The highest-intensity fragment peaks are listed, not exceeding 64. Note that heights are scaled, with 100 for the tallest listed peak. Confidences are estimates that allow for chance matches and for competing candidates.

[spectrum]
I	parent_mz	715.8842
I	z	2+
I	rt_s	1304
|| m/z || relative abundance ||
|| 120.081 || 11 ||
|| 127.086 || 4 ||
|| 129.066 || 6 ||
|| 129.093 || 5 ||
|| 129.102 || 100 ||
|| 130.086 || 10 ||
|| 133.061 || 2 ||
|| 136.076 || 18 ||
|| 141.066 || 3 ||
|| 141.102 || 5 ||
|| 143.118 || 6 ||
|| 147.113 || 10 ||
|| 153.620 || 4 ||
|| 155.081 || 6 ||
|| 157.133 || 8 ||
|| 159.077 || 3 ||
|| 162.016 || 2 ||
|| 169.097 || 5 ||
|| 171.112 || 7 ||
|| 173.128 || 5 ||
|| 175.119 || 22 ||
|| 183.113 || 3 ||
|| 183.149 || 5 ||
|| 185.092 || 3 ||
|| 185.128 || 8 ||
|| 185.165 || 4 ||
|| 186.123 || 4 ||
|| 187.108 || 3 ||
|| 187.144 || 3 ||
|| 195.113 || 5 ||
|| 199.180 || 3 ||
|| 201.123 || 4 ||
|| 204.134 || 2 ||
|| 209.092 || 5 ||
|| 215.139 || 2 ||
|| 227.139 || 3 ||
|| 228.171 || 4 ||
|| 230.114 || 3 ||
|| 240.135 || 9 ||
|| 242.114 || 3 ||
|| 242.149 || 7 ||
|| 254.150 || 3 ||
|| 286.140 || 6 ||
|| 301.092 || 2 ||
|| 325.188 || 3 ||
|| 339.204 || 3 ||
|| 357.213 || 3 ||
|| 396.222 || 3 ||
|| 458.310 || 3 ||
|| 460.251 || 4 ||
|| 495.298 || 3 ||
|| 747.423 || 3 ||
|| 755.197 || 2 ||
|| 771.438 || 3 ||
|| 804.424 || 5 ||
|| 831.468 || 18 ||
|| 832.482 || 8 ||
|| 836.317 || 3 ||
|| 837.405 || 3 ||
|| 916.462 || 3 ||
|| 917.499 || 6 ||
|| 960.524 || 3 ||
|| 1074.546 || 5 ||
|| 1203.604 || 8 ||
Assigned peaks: 175.12 y1, 831.47 y7, 120.08 immonium F, 1203.60 y10, 1074.55 y9, 228.17 b2, 458.31 y4, 960.52 y8, 357.21 b3, 339.20 b3-H2O
Best hit: VKENEPFEVAIR
Confidence: 0.99
Chemical formula: C64H103N17O20
Calculated monoisotopic mass: 1429.7565 Da
Precursor mass error: -1.9 ppm
Stretches of unproven order: V1-K2, P6-E8, V9-I11

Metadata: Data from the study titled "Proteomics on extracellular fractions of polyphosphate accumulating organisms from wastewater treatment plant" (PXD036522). Recorded for this sample: organism: polyphosphate accumulating organism enrichment (Ca. Accumulibacter, Dechloromonas); material: extracellular polymeric substances of enrichment biomass; treatment: 13C-acetate labelling; medium: mineral medium with acetate and yeast extract; setting: anaerobic-aerobic sequencing batch reactor, end of aerobic phase; extract: alkaline EPS extraction (0.1 M NaOH, 80 °C). Enzyme: trypsin. How were the spectra acquired? On Q Exactive, using HCD.